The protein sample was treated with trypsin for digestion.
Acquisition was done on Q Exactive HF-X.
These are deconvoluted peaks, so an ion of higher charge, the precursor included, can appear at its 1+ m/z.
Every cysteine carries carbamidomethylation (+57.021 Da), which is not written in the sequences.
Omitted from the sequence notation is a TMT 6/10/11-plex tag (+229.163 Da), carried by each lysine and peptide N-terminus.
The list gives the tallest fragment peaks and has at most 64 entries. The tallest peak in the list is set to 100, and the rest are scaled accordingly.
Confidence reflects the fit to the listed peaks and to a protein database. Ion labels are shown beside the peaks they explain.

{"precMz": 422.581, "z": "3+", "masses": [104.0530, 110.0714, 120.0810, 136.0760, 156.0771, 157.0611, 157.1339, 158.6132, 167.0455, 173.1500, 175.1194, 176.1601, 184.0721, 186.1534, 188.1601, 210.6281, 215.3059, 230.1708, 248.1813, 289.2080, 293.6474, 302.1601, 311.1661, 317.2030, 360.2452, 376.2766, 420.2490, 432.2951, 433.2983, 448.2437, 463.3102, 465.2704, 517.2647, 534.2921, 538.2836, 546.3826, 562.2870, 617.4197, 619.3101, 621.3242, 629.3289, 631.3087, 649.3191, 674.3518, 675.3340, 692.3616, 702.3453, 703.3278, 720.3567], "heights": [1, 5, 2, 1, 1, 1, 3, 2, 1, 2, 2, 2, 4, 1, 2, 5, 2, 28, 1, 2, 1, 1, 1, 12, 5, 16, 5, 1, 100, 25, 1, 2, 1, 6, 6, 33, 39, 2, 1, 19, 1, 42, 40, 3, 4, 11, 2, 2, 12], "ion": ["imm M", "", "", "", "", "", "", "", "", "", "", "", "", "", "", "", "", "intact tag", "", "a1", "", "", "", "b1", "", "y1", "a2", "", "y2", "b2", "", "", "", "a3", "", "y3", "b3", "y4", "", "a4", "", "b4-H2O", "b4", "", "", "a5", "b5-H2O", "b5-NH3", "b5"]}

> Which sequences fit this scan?
SMNSALGK, confident